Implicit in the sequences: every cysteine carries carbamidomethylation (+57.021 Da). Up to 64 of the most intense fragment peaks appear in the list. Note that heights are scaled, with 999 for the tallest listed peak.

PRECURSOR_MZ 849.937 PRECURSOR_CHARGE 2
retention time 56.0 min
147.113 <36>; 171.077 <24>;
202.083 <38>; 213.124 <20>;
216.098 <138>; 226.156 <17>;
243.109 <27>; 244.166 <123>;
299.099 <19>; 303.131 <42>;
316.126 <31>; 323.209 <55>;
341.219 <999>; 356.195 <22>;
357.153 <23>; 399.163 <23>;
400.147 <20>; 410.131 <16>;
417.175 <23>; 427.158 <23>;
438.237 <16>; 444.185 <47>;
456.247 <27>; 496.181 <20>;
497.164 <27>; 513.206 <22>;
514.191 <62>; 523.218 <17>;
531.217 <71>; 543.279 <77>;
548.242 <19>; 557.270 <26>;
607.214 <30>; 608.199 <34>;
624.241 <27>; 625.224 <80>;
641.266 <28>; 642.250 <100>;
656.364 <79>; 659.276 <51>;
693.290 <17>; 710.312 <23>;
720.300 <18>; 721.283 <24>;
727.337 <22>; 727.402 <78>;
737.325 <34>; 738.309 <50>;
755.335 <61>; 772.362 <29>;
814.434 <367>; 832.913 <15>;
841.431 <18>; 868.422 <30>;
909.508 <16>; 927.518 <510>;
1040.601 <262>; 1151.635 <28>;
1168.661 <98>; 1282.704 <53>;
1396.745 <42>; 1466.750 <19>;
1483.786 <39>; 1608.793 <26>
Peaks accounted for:
147.11	y1
202.08	internal NS
216.10	b2
226.16	y2-18
243.11	internal NQ
244.17	y2
303.13	b3
316.13	internal NSN
323.21	y3-18
341.22	y3
356.20	internal NQI
357.15	internal NNQ
399.16	b4-18
400.15	b4-17
417.18	b4
438.24	y4-18
444.19	internal SNNQ
456.25	y4
513.21	b5-18
514.19	b5-17
531.22	b5
543.28	y5
641.27	b6-18
642.25	b6-17
656.36	y6
659.28	b6
727.40	y7
755.34	b7-17
772.36	b7
814.43	y8
841.43	precursor-17^2
868.42	b8-17
909.51	y9-18
927.52	y9
1040.60	y10
1151.64	y11-17
1168.66	y11
1282.70	y12
1396.75	y13
1466.75	y14-17
1483.79	y14
Proposed sequence: TNSNNQIISALSDPPK
How sure: firm
Runners-up: none
Modifications: none
Bond coverage: 14 of 15
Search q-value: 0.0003
Neutral mass: 1697.859 Da

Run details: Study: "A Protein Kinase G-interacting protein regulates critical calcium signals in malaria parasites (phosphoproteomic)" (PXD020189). Source species: Plasmodium berghei ANKA. Recorded for this sample: strain: ANKA. Digest: trypsin. Recorded on Orbitrap Fusion Lumos.